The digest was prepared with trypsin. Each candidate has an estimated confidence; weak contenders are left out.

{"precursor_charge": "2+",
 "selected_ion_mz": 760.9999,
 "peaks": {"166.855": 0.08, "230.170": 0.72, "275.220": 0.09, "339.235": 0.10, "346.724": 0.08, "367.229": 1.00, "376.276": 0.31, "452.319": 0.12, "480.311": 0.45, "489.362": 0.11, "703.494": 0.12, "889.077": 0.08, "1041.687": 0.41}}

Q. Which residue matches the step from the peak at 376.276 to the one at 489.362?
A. The spacing comes out at 113.086. That corresponds to leucine or isoleucine (L/I), residue mass 113.084.

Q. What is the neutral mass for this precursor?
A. 1519.985 Da, found by subtracting 1.00728 from the m/z and multiplying the difference by 2.

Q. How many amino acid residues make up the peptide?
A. Number of residues: 9.

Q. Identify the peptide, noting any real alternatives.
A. (+229.16)-HIPLQTLLK(+229.16) - near certain

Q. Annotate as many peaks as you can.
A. y1 = 376.276, y2 = 489.362, y4 = 703.494, y7 = 1041.687, b1 = 367.229, b2 = 480.311, a1 = 339.235, a2 = 452.319, cleaved tag = 230.170